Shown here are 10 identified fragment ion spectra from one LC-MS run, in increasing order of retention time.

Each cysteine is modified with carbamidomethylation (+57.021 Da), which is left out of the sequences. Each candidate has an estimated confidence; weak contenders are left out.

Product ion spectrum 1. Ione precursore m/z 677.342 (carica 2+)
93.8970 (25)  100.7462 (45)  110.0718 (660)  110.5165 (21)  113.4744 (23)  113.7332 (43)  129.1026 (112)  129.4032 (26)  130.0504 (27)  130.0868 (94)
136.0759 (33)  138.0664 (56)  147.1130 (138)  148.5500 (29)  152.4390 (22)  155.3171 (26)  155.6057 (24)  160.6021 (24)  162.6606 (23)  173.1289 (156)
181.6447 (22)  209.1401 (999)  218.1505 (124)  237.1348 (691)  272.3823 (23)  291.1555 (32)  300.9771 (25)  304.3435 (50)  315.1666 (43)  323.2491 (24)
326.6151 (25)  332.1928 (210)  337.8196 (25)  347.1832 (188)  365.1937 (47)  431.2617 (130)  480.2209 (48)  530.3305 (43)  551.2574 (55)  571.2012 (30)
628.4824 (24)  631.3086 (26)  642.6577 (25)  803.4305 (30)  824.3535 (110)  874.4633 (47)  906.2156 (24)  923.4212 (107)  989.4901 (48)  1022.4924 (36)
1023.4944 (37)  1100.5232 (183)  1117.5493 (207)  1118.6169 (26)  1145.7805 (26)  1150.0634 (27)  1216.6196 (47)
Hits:
- HVQDAGTDVVNAK, 99%
Modifications: none
Chemical formula: C56H92N18O21
Cleavages seen: 10 of 12
From protein: malate dehydrogenase (MDH2, A0A1Q9DTG2)
Measured neutral mass: 1352.669 Da
Annotated peaks: 110.0718: imm. H; 129.1026: y1-H2O; 130.0868: y1-NH3; 147.1130: y1; 209.1401: a2; 218.1505: y2; 237.1348: b2; 315.1666: y3-NH3; 332.1928: y3; 347.1832: b3-H2O; 365.1937: b3; 431.2617: y4; 480.2209: b4; 530.3305: y5; 551.2574: b5; 803.4305: y8; 824.3535: b8; 874.4633: y9; 923.4212: b9; 989.4901: y10; 1022.4924: b10; 1023.4944: b10 isotope; 1100.5232: y11-NH3; 1117.5493: y11; 1216.6196: y12

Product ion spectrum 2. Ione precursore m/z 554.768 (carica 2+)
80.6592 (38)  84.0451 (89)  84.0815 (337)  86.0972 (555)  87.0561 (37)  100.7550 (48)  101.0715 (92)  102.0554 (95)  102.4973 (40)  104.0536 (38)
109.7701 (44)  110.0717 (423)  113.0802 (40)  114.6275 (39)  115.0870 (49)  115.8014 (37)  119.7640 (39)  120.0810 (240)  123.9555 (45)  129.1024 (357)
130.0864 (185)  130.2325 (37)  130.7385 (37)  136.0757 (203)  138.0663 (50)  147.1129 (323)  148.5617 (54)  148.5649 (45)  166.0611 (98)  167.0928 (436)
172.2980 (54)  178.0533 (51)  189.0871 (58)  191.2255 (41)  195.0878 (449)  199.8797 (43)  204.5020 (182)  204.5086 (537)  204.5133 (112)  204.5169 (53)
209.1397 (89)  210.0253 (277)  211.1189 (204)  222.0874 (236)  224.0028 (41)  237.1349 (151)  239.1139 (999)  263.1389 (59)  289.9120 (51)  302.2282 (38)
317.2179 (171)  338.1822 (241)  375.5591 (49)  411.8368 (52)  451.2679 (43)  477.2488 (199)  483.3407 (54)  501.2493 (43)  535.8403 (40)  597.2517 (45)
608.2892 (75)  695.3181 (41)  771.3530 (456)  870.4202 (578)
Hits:
- THVYMCGLK, 99%
Modifications: only the fixed ones
Chemical formula: C48H77N13O13S2
Cleavages seen: 6 of 8
Measured neutral mass: 1107.521 Da
Annotated peaks: 84.0815: imm. K-NH3; 86.0972: imm. L/I; 104.0536: imm. M; 110.0717: imm. H; 129.1024: y1-H2O; 130.0864: y1-NH3; 136.0757: imm. Y; 147.1129: y1; 209.1397: int. HV-CO; 211.1189: a2; 237.1349: int. HV; 239.1139: b2; 263.1389: int. VY; 317.2179: y3; 338.1822: b3; 477.2488: y4; 501.2493: b4; 608.2892: y5; 771.3530: y6; 870.4202: y7

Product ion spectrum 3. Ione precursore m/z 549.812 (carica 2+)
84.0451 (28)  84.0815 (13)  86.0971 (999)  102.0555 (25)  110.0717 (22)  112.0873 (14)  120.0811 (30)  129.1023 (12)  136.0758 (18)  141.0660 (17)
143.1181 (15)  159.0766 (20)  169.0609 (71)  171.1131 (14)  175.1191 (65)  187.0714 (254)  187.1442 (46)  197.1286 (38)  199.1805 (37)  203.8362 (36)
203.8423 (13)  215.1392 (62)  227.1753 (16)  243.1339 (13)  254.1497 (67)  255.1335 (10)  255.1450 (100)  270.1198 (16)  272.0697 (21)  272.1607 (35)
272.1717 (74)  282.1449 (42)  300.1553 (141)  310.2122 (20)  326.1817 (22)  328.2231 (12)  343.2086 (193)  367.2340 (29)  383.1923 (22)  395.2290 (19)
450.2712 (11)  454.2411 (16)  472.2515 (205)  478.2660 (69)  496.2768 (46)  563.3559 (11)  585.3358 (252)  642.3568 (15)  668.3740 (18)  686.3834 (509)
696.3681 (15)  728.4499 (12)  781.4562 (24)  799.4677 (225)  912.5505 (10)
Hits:
- EGLLTIEAPR, 99%
Modifications: none
Chemical formula: C48H83N13O16
Cleavages seen: 8 of 9
Measured neutral mass: 1097.609 Da
Annotated peaks: 84.0451: imm. E-H2O; 86.0971: imm. L/I; 102.0555: a1; 112.0873: imm. R-NH3; 143.1181: int. GL-CO; 159.0766: a2; 169.0609: b2-H2O; 171.1131: int. GL; 175.1191: y1; 187.0714: b2; 187.1442: int. LT-CO; 197.1286: int. LT-H2O; 199.1805: int. LL-CO; 215.1392: int. LT; 227.1753: int. LL; 243.1339: int. IE; 255.1450: y2-NH3; 272.1607: a3; 272.1717: y2; 282.1449: b3-H2O; 300.1553: b3; 310.2122: int. LLT-H2O; 326.1817: y3-NH3; 328.2231: int. LLT; 343.2086: y3; 395.2290: b4-H2O; 454.2411: y4-H2O; 472.2515: y4; 496.2768: b5-H2O; 585.3358: y5; 668.3740: y6-H2O; 686.3834: y6; 781.4562: y7-H2O; 799.4677: y7; 912.5505: y8

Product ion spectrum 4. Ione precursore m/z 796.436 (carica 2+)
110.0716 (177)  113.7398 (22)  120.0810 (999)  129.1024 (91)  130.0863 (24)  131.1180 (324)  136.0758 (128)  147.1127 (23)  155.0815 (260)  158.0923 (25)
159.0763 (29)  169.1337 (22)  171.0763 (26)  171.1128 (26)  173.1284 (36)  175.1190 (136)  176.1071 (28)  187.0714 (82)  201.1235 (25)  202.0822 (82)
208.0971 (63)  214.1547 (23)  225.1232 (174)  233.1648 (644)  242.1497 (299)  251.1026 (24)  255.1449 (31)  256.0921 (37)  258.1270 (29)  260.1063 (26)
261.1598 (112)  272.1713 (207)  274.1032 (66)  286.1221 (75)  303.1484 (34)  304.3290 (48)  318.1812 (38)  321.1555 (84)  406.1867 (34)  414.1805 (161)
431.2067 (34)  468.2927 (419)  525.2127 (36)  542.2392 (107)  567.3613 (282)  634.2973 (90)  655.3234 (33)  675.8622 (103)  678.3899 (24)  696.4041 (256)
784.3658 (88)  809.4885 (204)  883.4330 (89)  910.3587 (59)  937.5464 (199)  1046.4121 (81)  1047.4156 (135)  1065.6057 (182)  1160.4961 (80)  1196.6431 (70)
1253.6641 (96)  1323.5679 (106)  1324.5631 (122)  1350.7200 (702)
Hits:
- IQPGMQQLEVPVPR, 99%
Modifications: none
Chemical formula: C70H118N20O20S
Cleavages seen: 11 of 13
Measured neutral mass: 1590.857 Da
Annotated peaks: 155.0815: int. PG; 158.0923: y1-NH3; 175.1190: y1; 214.1547: a2; 225.1232: b2-NH3; 242.1497: b2; 255.1449: y2-NH3; 260.1063: int. MQ; 272.1713: y2; 286.1221: int. PGM; 414.1805: int. QPGM; 468.2927: y4; 542.2392: int. PGMQQ; 567.3613: y5; 655.3234: b6; 675.8622: y12++; 678.3899: y6-H2O; 696.4041: y6; 809.4885: y7; 937.5464: y8; 1065.6057: y9; 1196.6431: y10; 1253.6641: y11; 1350.7200: y12
Likely also present: FIGESLNSNVYLHCDVEACR (3+, m/z 795.03): 261.1598: b2; 318.1812: b3; 406.1867: y3; 634.2973: y5; 1046.4121: y8

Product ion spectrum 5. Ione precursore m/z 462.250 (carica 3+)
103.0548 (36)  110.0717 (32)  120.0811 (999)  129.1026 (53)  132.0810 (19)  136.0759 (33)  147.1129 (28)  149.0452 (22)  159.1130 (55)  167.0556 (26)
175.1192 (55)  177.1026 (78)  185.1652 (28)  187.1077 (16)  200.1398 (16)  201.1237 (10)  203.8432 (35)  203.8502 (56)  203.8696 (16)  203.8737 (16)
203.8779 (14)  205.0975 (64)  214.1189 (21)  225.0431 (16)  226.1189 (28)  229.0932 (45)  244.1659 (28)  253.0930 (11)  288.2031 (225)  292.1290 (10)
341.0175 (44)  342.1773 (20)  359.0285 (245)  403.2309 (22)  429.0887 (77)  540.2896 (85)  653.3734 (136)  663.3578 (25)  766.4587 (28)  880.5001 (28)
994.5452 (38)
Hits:
- FGSVNNIIHDLR, 99%
Modifications: none
Chemical formula: C61H97N19O18
Cleavages seen: 10 of 11
Measured neutral mass: 1383.728 Da
Annotated peaks: 110.0717: imm. H; 120.0811: imm. F; 159.1130: int. SV-CO; 175.1192: y1; 177.1026: a2; 187.1077: int. SV; 205.0975: b2; 214.1189: int. VN; 229.0932: int. NN; 253.0930: int. HD; 288.2031: y2; 292.1290: b3; 342.1773: int. NNI; 403.2309: y3; 540.2896: y4; 653.3734: y5; 766.4587: y6; 880.5001: y7; 994.5452: y8

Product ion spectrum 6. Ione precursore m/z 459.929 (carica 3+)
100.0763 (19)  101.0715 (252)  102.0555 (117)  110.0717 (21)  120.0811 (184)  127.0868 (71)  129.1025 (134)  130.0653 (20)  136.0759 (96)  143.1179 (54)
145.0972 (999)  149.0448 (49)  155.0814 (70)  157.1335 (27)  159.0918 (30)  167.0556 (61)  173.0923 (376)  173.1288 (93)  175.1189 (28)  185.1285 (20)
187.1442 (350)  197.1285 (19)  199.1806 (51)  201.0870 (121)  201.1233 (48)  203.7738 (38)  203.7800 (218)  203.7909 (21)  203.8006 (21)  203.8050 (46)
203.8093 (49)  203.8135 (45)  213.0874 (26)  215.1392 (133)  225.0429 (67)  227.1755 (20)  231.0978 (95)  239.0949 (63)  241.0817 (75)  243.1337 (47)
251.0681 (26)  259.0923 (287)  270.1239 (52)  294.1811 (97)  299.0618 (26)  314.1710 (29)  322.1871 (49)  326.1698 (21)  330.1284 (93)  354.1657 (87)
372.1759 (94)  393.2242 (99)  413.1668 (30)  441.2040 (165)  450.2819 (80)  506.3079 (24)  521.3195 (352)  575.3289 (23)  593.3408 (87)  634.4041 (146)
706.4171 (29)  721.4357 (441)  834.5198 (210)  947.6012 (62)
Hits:
- TAEELLSIAFRK, 99%
Modifications: none
Chemical formula: C62H104N16O19
Cleavages seen: 7 of 11
Measured neutral mass: 1376.765 Da
Annotated peaks: 102.0555: imm. E; 120.0811: imm. F; 129.1025: y1-H2O; 145.0972: a2; 155.0814: b2-H2O; 157.1335: int. IA-CO; 173.0923: b2; 173.1288: int. LS-CO; 185.1285: int. IA; 199.1806: int. LL-CO; 201.0870: int. AE; 201.1233: int. LS; 215.1392: int. EL-CO; 227.1755: int. LL; 231.0978: int. EE-CO; 241.0817: int. EE-H2O; 243.1337: int. EL; 259.0923: int. EE; 330.1284: int. AEE; 354.1657: int. EEL-H2O; 372.1759: int. EEL; 413.1668: b4-H2O; 450.2819: y3; 521.3195: y4; 634.4041: y5; 721.4357: y6; 834.5198: y7; 947.6012: y8

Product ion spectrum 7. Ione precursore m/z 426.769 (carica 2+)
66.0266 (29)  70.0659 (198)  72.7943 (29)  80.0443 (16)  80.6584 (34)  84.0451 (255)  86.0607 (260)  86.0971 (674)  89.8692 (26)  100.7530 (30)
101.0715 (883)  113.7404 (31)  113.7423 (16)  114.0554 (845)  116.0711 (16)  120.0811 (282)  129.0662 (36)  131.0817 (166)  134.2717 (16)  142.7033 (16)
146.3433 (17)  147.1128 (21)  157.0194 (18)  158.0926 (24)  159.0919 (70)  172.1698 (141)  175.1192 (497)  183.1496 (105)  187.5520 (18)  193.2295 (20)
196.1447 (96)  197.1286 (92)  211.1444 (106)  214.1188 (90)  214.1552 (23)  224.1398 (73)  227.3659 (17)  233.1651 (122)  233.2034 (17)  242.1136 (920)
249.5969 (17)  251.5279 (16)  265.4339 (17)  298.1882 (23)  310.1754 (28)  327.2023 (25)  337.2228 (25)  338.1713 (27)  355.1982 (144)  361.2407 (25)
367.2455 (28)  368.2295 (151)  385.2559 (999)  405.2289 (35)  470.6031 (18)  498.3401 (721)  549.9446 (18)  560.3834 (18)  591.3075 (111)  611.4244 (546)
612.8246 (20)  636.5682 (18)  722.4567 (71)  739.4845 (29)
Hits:
- [+42.0106]-AQLLPIR, 99%
Modifications: acetylation on the N-terminus
Chemical formula: C39H69N11O10
Cleavages seen: 5 of 6
Measured neutral mass: 851.523 Da
Annotated peaks: 70.0659: imm. P; 84.0451: imm. Q-NH3; 86.0607: a1; 86.0971: imm. L/I; 101.0715: imm. Q; 114.0554: b1; 158.0926: y1-NH3; 175.1192: y1; 183.1496: int. LP-CO; 211.1444: int. LP; 214.1188: a2; 242.1136: b2; 327.2023: a3; 338.1713: b3-NH3; 355.1982: b3; 367.2455: y3-H2O; 368.2295: y3-NH3; 385.2559: y3; 498.3401: y4; 611.4244: y5; 722.4567: y6-NH3; 739.4845: y6

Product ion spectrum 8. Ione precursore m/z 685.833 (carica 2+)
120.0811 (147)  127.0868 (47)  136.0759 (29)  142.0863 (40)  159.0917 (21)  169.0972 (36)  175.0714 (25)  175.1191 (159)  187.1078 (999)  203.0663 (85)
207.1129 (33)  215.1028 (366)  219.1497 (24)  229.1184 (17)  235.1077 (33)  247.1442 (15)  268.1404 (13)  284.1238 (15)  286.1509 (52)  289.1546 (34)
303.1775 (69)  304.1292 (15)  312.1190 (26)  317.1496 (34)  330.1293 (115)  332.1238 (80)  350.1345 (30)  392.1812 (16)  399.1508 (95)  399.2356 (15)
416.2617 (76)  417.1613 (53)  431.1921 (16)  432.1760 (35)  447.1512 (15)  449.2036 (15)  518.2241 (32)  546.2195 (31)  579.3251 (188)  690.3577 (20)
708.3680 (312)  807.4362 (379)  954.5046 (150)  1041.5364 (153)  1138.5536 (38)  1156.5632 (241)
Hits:
- DVDSFVEYLQR, 99%
Modifications: none
Chemical formula: C61H91N15O21
Cleavages seen: 9 of 10
Measured neutral mass: 1369.651 Da
Annotated peaks: 120.0811: imm. F; 136.0759: imm. Y; 175.0714: int. DS-CO; 175.1191: y1; 187.1078: a2; 203.0663: int. DS; 207.1129: int. SF-CO; 215.1028: b2; 219.1497: int. FV-CO; 229.1184: int. VE; 235.1077: int. SF; 247.1442: int. FV; 286.1509: y2-NH3; 303.1775: y2; 312.1190: b3-H2O; 330.1293: b3; 332.1238: int. DSF-H2O; 350.1345: int. DSF; 392.1812: int. VEY; 399.1508: b4-H2O; 399.2356: y3-NH3; 416.2617: y3; 417.1613: b4; 449.2036: int. VDSF; 546.2195: b5-H2O; 579.3251: y4; 690.3577: y5-H2O; 708.3680: y5; 807.4362: y6; 954.5046: y7; 1041.5364: y8; 1138.5536: y9-H2O; 1156.5632: y9

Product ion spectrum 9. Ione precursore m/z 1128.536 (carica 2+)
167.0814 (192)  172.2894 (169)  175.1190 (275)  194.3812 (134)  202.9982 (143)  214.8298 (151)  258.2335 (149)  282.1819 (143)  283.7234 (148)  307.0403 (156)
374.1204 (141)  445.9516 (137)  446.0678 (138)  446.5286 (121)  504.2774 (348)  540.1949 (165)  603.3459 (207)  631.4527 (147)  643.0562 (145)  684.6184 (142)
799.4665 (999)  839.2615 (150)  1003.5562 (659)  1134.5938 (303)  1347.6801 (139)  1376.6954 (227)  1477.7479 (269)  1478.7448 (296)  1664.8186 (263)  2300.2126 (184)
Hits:
- QMMTTWTNQMGFPVVTVER, 90%
Modifications: none
Chemical formula: C98H154N26O29S3
Cleavages seen: 8 of 18
Measured neutral mass: 2255.057 Da
Annotated peaks: 175.1190: y1; 374.1204: b3-NH3; 504.2774: y4; 603.3459: y5; 799.4665: y7; 1003.5562: y9; 1134.5938: y10; 1376.6954: y12; 1477.7479: y13; 1478.7448: y13 isotope

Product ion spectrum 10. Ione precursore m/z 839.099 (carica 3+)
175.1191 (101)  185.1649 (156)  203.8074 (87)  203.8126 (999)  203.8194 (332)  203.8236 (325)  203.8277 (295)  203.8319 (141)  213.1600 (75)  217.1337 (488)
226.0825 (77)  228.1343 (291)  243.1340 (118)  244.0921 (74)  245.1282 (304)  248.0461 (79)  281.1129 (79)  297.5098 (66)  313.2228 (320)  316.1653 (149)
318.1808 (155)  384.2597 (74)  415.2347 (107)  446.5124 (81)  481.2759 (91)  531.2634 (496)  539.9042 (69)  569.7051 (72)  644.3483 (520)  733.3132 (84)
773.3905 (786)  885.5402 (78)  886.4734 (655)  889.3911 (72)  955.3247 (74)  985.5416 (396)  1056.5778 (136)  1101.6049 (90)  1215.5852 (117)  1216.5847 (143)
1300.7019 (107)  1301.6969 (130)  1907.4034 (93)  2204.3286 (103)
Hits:
- AVGLASADIGGTSDPFAVIELNNQR, 90%
Modifications: none
Chemical formula: C108H175N31O38
Cleavages seen: 9 of 24
Measured neutral mass: 2514.275 Da
Annotated peaks: 175.1191: y1; 228.1343: b3; 316.1653: int. PFA; 318.1808: int. FAV; 415.2347: int. PFAV; 481.2759: b6-H2O; 531.2634: y4; 644.3483: y5; 773.3905: y6; 886.4734: y7; 985.5416: y8; 1056.5778: y9; 1215.5852: b14; 1216.5847: b14 isotope; 1300.7019: y11; 1301.6969: y11 isotope

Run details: The proteins were cleaved with trypsin. MS instrument: Q Exactive.